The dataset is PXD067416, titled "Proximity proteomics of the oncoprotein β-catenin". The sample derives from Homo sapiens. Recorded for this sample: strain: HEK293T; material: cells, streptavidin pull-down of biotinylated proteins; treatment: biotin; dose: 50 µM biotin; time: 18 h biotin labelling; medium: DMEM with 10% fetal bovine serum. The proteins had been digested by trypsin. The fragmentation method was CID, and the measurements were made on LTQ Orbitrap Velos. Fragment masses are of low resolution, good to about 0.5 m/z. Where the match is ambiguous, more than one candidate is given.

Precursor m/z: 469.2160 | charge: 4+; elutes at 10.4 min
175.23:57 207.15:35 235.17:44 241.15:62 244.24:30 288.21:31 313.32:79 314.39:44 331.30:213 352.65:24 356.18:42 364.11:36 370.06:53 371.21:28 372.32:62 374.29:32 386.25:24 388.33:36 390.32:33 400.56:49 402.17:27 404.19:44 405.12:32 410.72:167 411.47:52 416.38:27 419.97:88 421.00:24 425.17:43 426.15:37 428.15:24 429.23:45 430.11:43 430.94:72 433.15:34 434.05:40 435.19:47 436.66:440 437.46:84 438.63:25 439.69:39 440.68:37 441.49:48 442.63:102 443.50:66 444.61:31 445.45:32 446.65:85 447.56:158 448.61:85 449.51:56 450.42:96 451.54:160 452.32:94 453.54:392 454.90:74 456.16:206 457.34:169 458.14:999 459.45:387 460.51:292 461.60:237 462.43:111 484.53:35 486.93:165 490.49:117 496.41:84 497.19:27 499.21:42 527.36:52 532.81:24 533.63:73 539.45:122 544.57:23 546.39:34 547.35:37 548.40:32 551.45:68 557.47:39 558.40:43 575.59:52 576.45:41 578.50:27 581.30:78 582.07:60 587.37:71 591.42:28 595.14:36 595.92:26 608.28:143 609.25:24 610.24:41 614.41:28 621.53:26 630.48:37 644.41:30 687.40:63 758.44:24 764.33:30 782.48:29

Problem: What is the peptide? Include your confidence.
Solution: EEEEQKEGGDGAAGDPKK, 99%

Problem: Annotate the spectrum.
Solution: 410.72: y13(3+), 453.54: y14(3+), 458.14: y10(2+), 486.93: y11(2+), 496.41: y15(3+), 539.45: y16(3+)

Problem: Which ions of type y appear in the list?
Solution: y10, y11, y13, y14, y15 and y16.

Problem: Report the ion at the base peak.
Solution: Ion y10(2+) is the peak at m/z 458.14: the last 10 residues (GDGAAGDPKK), charge 2+.

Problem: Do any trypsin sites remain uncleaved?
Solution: Missed cleavages: 2; C-terminal to K6 and K17.

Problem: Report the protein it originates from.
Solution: 28 kDa heat- and acid-stable phosphoprotein (PDAP1, Q13442), residues 36 to 53.